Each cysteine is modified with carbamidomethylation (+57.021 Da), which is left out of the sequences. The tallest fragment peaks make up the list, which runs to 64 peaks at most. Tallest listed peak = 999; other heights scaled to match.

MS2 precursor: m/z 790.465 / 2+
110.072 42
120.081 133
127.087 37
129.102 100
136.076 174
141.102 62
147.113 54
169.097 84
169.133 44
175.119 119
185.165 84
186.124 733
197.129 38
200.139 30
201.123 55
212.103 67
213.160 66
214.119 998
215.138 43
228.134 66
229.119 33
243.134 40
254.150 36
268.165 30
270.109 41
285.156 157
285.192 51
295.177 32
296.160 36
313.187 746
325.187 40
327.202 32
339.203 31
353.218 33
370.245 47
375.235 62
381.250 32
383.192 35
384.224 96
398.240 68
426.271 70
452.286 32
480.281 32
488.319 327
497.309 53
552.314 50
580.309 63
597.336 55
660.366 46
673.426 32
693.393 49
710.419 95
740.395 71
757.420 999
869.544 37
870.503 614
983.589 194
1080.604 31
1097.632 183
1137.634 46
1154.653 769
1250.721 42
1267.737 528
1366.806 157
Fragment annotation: 175.12 y1 +R; 375.24 y3 +SL; 488.32 y4 +I; 660.37 y6 +GD; 757.42 y7 +P; 870.50 y8 +L; 983.59 y9 +I; 1097.63 y10 +N; 1154.65 y11 +G; 1267.74 y12 +L; 1366.81 y13 +V; 214.12 b2 +NV; 313.19 b3 +V; 426.27 b4 +L; 597.34 b6 +GN; 710.42 b7 +I; 740.40 y7-NH3; 1080.60 y10-NH3; 1137.63 y11-NH3; 1250.72 y12-NH3; 295.18 b3-H2O; 296.16 b3-NH3; 580.31 b6-NH3; 693.39 b7-NH3; 186.12 a2; 285.19 a3; 185.17 VL-CO internal; 200.14 NI-CO internal; 201.12 IS internal; 213.16 VL internal; 228.13 NI internal; 229.12 DI internal; 268.17 LPG internal; 270.11 PGD internal; 285.16 LGN internal; 381.25 ILPG internal; 383.19 LPGD internal; 384.22 VLGN internal; 398.24 LGNI internal
Rank 1: NVVLGNILPGDISLR 99%
PTMs: none | Elemental formula: C70H122N20O21 | Bond coverage: 11 of 14 | Source protein: Transcriptional regulator CdaR (Cst_c03590, L7VPA1) | Residues: 117-131 | Species: Thermoclostridium stercorarium | Precursor neutral mass: 1578.915 Da | Order not shown by the fragments: N1-V2, G10-D11, S13-L14

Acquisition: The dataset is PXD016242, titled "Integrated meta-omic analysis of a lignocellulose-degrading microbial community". Experimental condition: organism: SEM1b microbial consortium (Ruminiclostridium thermocellum, Coprothermobacter proteolyticus, Methanothermobacter thermautotrophicus and others); material: cells from culture; medium: spruce cellulose medium; time: 23 h. Protein digestion was performed with trypsin. Acquisition details: instrument Q Exactive, fragmentation HCD.